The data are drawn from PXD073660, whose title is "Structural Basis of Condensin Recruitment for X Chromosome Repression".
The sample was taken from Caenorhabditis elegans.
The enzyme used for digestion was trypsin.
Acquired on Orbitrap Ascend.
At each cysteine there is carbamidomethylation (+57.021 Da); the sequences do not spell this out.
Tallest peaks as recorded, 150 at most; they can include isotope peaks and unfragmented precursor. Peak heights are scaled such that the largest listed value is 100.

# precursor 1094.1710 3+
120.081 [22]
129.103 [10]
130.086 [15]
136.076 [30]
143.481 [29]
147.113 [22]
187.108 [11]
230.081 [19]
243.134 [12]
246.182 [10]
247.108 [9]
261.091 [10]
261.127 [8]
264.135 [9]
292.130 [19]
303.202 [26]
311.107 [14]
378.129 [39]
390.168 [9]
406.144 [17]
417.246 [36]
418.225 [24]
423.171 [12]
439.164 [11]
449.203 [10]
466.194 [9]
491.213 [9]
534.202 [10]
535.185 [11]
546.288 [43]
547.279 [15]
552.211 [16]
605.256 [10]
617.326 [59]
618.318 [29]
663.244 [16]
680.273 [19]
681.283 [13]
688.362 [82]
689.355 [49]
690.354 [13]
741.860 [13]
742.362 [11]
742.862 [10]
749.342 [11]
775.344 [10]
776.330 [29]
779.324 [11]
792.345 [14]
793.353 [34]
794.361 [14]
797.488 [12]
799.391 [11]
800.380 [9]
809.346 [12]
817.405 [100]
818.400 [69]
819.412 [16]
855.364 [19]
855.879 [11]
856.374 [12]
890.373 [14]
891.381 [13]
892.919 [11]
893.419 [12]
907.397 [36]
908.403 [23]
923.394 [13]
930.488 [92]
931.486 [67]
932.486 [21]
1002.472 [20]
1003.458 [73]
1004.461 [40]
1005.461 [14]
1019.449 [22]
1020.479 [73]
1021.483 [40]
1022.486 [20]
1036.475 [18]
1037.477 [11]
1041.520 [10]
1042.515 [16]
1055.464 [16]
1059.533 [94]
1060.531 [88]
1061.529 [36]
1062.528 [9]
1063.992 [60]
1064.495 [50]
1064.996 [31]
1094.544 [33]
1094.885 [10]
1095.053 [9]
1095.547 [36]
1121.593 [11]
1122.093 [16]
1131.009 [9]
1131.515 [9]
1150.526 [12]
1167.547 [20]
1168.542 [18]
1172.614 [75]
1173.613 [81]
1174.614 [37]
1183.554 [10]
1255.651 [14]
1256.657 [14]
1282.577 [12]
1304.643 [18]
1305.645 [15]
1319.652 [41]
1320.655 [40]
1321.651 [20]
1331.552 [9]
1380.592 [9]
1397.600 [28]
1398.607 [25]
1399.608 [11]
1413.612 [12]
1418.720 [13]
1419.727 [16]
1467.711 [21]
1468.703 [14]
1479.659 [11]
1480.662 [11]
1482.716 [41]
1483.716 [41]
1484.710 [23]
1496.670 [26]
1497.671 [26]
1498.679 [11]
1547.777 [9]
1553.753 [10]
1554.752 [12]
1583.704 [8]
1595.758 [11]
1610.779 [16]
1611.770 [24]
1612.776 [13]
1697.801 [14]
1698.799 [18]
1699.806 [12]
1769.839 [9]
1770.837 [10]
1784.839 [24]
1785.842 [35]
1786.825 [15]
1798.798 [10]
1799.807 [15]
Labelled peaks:
ion	m/z
imm F	120.081
y1-18	129.103
y1-17	130.086
imm Y	136.076
y1	147.113
int(VS)	187.108
int(LE)	243.134
y2	246.182
int(ME)	261.091
int(M[Oxidation]L)	261.127
a2	264.135
b2	292.130
y3	303.202
int(YM[Oxidation])	311.107
int(FDD)	378.129
int(M[Oxidation]LE)	390.168
b3-17	406.144
y4	417.246
b3	423.171
int(GAYM[Oxidation])	439.164
int(IFDD)	491.213
b4-18	534.202
b4-17	535.185
y5	546.288
b4	552.211
y6	617.326
b5-17	663.244
b5	680.273
y7	688.362
y13^2+	741.860
y13^2+ iso1	742.362
y13^2+ iso2	742.862
b6-18	775.344
b6-17	776.330
b6	793.353
b6 iso1	794.361
y8-18	799.391
y8-17	800.380
y8	817.405
b7-17	890.373
b7-17 iso1	891.381
y17^2+	892.919
y17^2+ iso1	893.419
b7	907.397
b7 iso1	908.403
y9	930.488
y9 iso1	931.486
y9 iso2	932.486
b8-18	1002.472
b8-17	1003.458
b8-17 iso1	1004.461
b8-17 iso2	1005.461
b8	1020.479
b8 iso1	1021.483
b8 iso2	1022.486
y10-18	1041.520
y10-17	1042.515
y10	1059.533
y10 iso1	1060.531
y10 iso2	1061.529
y10 iso3	1062.528
y21^2+	1131.009
y21^2+ iso1	1131.515
b9-17	1150.526
b9	1167.547
b9 iso1	1168.542
y11	1172.614
y11 iso1	1173.613
y11 iso2	1174.614
y12-64	1255.651
y12-64 iso1	1256.657
b10	1282.577
y12	1319.652
y12 iso1	1320.655
y12 iso2	1321.651
b11	1397.600
b11 iso1	1398.607
b11 iso2	1399.608
y13-64	1418.720
y13-64 iso1	1419.727
b12-17	1479.659
b12-17 iso1	1480.662
y13	1482.716
y13 iso1	1483.716
y13 iso2	1484.710
b12	1496.670
b12 iso1	1497.671
b12 iso2	1498.679
y14	1553.753
y14 iso1	1554.752
b13	1583.704
y15	1610.779
y15 iso1	1611.770
y15 iso2	1612.776
y16	1697.801
y16 iso1	1698.799
y16 iso2	1699.806
y17	1784.839
y17 iso1	1785.842
b16	1798.798
b16 iso1	1799.807
Possible identities:
1. QYMEQLNIFDDVSSGAYM[Oxidation]LELEAAENGVK (very strong, 99%)
Modified residues: oxidation on M18
Elemental formula: C142H218N34O51S2
Theoretical neutral mass: 3279.4952 Da
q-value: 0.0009
From protein: Chromosome condensation protein dpy-27 (dpy-27, P48996)
Position in protein: 35-63
Order not fixed by the main ion series: Q1-Y2